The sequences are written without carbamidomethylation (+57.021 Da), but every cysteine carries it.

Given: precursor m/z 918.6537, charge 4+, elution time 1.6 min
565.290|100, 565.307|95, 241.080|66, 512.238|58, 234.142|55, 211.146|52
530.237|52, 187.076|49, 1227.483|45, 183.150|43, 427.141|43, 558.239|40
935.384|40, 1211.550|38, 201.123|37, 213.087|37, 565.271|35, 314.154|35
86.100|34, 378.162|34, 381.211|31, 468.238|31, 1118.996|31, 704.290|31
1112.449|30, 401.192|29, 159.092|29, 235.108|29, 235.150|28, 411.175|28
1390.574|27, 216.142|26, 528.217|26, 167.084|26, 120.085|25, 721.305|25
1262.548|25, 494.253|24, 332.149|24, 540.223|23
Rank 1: EEEGIYVDITTGEPLFSSADKYDSGCGWPSFSK
Probability: 90%
Formula: C163H235N37O58S
Precursor mass error: -12.0 ppm
Explained intensity: 41%
Backbone bonds with an ion: 10 of 32
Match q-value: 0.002
Order not fixed by the main ion series: E1-I5, V7-D8, I9-T11, G12-K21, D23-W28, S32-K33
Annotation: y2 +SK = 234.142 | y3 +F = 381.211 | y4 +S = 468.238 | y5 +P = 565.290 | y11 = 1227.483 | y12 +Y = 1390.574 | y22(2+) = 1211.550 | b5 = 558.239 | b6 +Y = 721.305 | b8 +VD = 935.384 | b2-H2O = 241.080 | b4-H2O = 427.141 | b5-H2O = 540.223 | int YVD = 378.162 | immonium W = 159.092

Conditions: Recorded for this sample: organism: Helicobacter pylori. Enzyme used for proteolysis: trypsin.